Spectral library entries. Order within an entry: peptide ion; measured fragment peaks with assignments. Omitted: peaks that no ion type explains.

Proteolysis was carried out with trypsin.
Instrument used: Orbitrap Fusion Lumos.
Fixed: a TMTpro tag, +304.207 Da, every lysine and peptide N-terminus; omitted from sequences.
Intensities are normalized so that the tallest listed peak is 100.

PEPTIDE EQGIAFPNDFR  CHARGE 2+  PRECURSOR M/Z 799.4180
1276.645|6 = b9, 1164.584|6 = y10, 1147.554|3 = y10-NH3,
1036.517|5 = y9, 979.494|2 = y8, 950.525|11 = b6,
922.525|4 = a6, 866.413|6 = y7, 803.458|21 = b5,
795.385|4 = y6, 791.406|7 = precursor-NH3^2+ isotope, 790.912|4 = precursor-NH3^2+,
732.420|15 = b4, 704.425|8 = a4, 648.308|11 = y5,
631.280|7 = y5-NH3, 619.336|13 = b3, 562.315|6 = b2,
534.319|2 = a2, 534.230|3 = y4-NH3, 474.197|4 = int. FPND,
434.256|18 = b1, 420.186|2 = y3-NH3, 406.261|4 = a1,
327.129|7 = int. PND, 322.187|100 = y2, 305.214|4 = whole tag,
305.160|5 = y2-NH3, 175.119|10 = y1
Posterior probability: 99%